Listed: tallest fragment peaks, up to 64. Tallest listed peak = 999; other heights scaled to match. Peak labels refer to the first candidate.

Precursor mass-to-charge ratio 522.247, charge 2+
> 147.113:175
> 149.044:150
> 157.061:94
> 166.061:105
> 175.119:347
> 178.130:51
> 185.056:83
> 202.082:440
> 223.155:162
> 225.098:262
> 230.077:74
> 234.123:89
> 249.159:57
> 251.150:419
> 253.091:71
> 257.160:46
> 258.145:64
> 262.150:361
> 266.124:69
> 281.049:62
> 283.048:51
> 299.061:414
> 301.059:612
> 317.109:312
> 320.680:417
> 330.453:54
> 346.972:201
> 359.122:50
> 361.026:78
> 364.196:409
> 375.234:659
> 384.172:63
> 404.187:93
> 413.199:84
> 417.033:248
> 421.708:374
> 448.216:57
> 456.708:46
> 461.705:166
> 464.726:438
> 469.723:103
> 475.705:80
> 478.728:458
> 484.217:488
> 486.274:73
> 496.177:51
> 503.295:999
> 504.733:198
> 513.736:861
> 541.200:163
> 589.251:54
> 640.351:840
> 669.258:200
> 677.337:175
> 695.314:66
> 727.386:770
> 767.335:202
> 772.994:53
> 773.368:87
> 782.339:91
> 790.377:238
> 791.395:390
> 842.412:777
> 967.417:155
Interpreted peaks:
m/z 175.12: y1
m/z 262.15: y2
m/z 375.23: y3
m/z 503.30: y4
m/z 640.35: y5
m/z 320.68: y5++
m/z 727.39: y6
m/z 364.20: y6++
m/z 842.41: y7
m/z 421.71: y7++
m/z 478.73: y8++
m/z 202.08: b2
m/z 317.11: b3
m/z 541.20: b5
m/z 669.26: b6
m/z 782.34: b7
m/z 413.20: y7-NH3++
m/z 469.72: y8-H2O++
m/z 185.06: b2-NH3
m/z 513.74: precursor-NH3++
m/z 225.10: internal SH
m/z 230.08: internal ND
m/z 266.12: internal HQ
Peptide candidates:
- SNDSHQLSR (almost certain)
Modifications: none | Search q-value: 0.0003 | Observed mass: 1042.479 Da

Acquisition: Organism(s): Arabidopsis thaliana. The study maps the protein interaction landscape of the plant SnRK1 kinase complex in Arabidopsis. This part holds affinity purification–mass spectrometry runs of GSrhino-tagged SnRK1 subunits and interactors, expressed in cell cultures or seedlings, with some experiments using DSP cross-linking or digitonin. Protease for the digest: trypsin.